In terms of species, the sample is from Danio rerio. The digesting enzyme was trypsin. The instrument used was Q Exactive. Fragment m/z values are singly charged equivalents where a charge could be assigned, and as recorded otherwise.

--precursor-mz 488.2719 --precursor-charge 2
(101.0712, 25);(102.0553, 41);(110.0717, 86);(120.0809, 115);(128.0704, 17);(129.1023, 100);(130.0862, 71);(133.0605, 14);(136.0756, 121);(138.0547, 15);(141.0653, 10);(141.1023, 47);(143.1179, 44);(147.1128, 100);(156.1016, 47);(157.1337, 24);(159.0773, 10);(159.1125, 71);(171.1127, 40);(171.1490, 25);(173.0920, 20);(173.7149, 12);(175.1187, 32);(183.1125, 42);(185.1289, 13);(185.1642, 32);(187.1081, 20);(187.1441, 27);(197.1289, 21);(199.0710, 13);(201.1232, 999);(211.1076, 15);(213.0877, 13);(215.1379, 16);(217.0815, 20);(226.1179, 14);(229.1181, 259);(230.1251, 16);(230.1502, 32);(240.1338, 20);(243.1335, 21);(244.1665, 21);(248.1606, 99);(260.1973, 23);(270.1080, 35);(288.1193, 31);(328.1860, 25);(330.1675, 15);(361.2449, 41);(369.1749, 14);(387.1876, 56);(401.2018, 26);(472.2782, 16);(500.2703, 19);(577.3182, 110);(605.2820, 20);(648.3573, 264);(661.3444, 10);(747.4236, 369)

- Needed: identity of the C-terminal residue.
  Lysine [K].

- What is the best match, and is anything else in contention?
  * DIVASEITK - secure, 99%

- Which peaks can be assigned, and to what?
  m/z 147.1128: y1+
m/z 248.1606: y2+
m/z 361.2449: y3+
m/z 577.3182: y5+
m/z 648.3573: y6+
m/z 747.4236: y7+
m/z 229.1181: b2+
m/z 328.1860: b3+
m/z 129.1023: y1-H2O+
m/z 130.0862: y1-NH3+
m/z 230.1502: y2-H2O+
m/z 472.2782: y4-H2O+
m/z 211.1076: b2-H2O+
m/z 201.1232: a2+
m/z 141.0653: int(AS-H2O)
m/z 143.1179: int(VA-CO)
m/z 159.0773: int(AS)
m/z 171.1127: int(VA)
m/z 187.1441: int(IT-CO)
m/z 197.1289: int(IT-H2O)
m/z 199.0710: int(SE-H2O)
m/z 215.1379: int(IT)
m/z 217.0815: int(SE)
m/z 243.1335: int(EI)
m/z 270.1080: int(ASE-H2O)
m/z 288.1193: int(ASE)
m/z 330.1675: int(SEI)
m/z 387.1876: int(VASE)
m/z 401.2018: int(ASEI)
m/z 102.0553: imm(E)

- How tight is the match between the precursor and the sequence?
  The m/z should be 488.2715 in theory, so the error is +0.8 ppm.

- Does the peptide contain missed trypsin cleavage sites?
  The peptide contains none.

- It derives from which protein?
  Titin isoform X1 (ttn.2, A0AC58GHF7), residues 13125 to 13133.